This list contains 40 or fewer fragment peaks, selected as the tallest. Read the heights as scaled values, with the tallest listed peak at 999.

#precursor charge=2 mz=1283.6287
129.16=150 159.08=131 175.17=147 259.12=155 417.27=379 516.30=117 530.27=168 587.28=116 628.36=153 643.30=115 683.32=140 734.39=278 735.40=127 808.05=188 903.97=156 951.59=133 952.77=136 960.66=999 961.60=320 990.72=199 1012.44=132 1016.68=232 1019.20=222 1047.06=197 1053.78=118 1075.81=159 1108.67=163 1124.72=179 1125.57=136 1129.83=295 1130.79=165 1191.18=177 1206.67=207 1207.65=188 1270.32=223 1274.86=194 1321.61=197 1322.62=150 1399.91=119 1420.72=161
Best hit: SAEEIGFISLVVDSESEEEVNRK
ID confidence: firm
PTMs: none
Theoretical neutral mass: 2565.2446 Da
Intensity explained: 44%
Bonds covered: 10 of 22
Protein: LINE-1 type transposase domain-containing protein 1 (L1td1, Q587J6)
Residues: 394-416
Organism: Mus musculus
Order not shown by the fragments: S1-A2, I8-V11, S14-E19, N21-K23
Marked peaks:
m/z 417.27: y3
m/z 516.30: y4
m/z 1206.67: y10
m/z 1321.61: y11
m/z 1420.72: y12
m/z 1019.20: y18^2+
m/z 1075.81: y19^2+
m/z 159.08: b2
m/z 530.27: b5
m/z 587.28: b6
m/z 734.39: b7
m/z 129.16: y1-H2O
m/z 628.36: y5-NH3
m/z 808.05: y14-H2O^2+
m/z 990.72: y17^2+ or y8
m/z 1274.86: precursor-H2O^2+
m/z 735.40: b7 isotope
m/z 1207.65: y10 isotope
m/z 1322.62: y11 isotope

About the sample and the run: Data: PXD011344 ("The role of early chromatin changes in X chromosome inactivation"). Taxon: Mus musculus. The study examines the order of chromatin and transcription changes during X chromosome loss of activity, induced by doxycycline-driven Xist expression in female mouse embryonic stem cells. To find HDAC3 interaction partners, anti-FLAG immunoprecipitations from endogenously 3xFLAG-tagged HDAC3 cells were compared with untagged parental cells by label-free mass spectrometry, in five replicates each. Sample conditions: strain: TX1072 female embryonic stem cell line or derived clone; material: embryonic stem cell nuclear extract; extract: anti-FLAG immunoprecipitation, on-bead digest. Cleavage enzyme: trypsin. MS/MS on Orbitrap Fusion, fragmentation by HCD. Fragment tolerance: 0.5 m/z.